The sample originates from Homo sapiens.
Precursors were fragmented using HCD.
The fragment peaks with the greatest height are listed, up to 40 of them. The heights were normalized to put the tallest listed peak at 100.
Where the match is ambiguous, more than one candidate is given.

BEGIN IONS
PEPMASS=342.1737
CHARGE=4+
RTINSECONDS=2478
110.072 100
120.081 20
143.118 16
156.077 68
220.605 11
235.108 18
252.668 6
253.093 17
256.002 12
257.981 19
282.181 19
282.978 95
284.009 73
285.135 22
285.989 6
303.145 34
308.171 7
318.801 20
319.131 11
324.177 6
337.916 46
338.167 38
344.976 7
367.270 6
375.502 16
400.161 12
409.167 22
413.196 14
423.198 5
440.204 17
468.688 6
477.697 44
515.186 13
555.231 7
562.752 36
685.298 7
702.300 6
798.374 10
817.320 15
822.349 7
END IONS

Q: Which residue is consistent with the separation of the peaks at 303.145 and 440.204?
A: Peak-to-peak difference 137.059; matches histidine (H), residue mass 137.059.

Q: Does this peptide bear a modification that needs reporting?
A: No, there is none to report.

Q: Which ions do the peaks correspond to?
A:
156.077 y1 +H
303.145 y2 +F
440.204 y3 +H
220.605 y3++
555.231 y4 +D
702.300 y5 +F
817.320 y6 +D
409.167 y6++
477.697 y7++ +H
318.801 y7+++
562.752 y9++ +GL
375.502 y9+++
413.196 y10+++ +L
285.135 y2-H2O
400.161 y6-H2O++
468.688 y7-H2O++
282.181 b3-NH3
324.177 b6-NH3++
337.916 parent-NH3++++
253.093 int HD
308.171 int GLH
423.198 int GLHD
515.186 int HDFD
110.072 immonium H
120.081 immonium F
338.167 parent-NH3++++ M+1

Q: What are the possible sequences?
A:
1) KLGLHDFDHFH - very high